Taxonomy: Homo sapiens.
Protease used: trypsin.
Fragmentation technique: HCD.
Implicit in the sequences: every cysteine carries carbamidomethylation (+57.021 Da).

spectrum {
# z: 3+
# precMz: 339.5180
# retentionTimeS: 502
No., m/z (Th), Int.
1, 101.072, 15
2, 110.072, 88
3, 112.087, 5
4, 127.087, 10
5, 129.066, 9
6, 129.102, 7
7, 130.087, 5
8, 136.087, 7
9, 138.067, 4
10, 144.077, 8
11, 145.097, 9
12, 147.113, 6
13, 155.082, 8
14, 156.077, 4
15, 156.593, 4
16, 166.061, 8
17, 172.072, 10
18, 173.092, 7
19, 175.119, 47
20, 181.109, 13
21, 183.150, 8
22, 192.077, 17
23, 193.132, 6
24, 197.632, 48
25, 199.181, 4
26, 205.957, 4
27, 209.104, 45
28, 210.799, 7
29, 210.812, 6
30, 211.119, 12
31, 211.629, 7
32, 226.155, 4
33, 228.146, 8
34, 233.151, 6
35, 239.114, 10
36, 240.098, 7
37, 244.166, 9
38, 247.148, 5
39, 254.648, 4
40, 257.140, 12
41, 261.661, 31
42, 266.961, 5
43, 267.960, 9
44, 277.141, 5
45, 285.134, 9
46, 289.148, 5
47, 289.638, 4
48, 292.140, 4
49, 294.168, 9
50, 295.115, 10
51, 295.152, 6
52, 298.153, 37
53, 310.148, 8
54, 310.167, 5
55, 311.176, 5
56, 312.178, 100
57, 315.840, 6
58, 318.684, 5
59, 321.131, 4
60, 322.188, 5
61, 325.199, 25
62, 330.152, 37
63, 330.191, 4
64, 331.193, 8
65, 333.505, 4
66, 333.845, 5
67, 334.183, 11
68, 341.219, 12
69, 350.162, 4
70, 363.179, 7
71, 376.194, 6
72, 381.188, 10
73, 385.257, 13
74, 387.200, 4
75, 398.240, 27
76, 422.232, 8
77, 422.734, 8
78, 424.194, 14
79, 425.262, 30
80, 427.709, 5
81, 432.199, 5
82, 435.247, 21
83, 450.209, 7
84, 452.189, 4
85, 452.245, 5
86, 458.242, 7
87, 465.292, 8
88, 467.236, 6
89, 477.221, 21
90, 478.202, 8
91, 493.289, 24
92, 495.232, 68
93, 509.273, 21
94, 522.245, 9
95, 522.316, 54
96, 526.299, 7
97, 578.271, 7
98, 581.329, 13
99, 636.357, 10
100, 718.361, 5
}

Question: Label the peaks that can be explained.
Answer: 312.18 -> y2; 110.07 -> immonium H; 495.23 -> b5; 522.32 -> y4; 175.12 -> y1; 209.10 -> b2; 261.66 -> y4^2; 425.26 -> y3; 477.22 -> b5-H2O; 424.19 -> HTAN internal; 181.11 -> a2; 239.11 -> b5-H2O^2; 636.36 -> y5; 381.19 -> b4; 145.10 -> TA-CO internal; 294.17 -> y2-H2O; 310.15 -> b3; 478.20 -> b5-NH3; 155.08 -> TA-H2O internal; 173.09 -> TA internal; 363.18 -> b4-H2O; 315.84 -> y8^3; 467.24 -> a5; 295.15 -> y2-NH3; 310.17 -> y5-NH3^2; 333.85 -> precursor-NH3^3; 112.09 -> immonium R-NH3; 318.68 -> y5^2; 156.59 -> y2^2; 292.14 -> b3-H2O

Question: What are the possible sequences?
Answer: AHTANPLHR
Match confidence: firm, 99%